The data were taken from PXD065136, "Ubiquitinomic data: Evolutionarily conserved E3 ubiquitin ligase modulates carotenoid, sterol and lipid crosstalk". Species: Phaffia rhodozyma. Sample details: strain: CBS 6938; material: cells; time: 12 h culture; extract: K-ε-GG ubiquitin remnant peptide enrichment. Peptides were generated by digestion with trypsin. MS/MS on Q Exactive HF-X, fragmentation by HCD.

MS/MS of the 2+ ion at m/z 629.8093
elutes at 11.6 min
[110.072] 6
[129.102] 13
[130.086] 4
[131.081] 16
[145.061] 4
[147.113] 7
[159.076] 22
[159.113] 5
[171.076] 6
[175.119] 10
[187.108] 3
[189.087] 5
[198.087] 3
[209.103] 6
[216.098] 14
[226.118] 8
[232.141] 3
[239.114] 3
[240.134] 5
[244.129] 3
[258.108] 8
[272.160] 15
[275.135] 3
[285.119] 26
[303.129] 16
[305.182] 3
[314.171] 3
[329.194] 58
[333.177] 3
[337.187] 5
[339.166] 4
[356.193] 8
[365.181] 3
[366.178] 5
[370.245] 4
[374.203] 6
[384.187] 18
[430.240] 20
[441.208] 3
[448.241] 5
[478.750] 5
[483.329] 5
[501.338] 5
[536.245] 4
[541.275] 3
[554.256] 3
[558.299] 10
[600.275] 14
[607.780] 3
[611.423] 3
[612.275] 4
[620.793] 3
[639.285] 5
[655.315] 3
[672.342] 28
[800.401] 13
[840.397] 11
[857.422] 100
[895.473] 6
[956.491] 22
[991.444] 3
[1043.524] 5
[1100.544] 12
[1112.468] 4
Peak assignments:
- y(1) +R, 175.119
- y(2) +G, 232.141
- y(3) +P, 329.194
- y(4) +T, 430.240
- y(5) +Q, 558.299
- y(6) +N, 672.342
- y(7) +Q, 800.401
- y(8) +G, 857.422
- y(9) +V, 956.491
- y(9)++, 478.750
- y(10) +S, 1043.524
- y(11) +G, 1100.544
- b(2) +SA, 159.076
- b(3) +G, 216.098
- b(4) +S, 303.129
- y(5)-NH3, 541.275
- y(6)-NH3, 655.315
- y(8)-NH3, 840.397
- b(3)-H2O, 198.087
- b(4)-H2O, 285.119
- b(5)-H2O, 384.187
- b(6)-H2O, 441.208
- a(2), 131.081
- a(4), 275.135
- int(GS), 145.061
- int(SV-CO), 159.113
- int(SV), 187.108
- int(GSV-H2O), 226.118
- int(GSV), 244.129
Candidates: {"SAGSVGQNQTPGR": "very high"}
Modifications: none | Precursor mass error: -1.7 ppm | Share of listed intensity explained: 70% | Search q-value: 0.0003 | Protein: Large ribosomal subunit protein uL3m (A0A0F7SW86) | Taxon: Phaffia rhodozyma | Precursor neutral mass: 1257.604 Da | Residues whose order the peaks leave open: S1-A2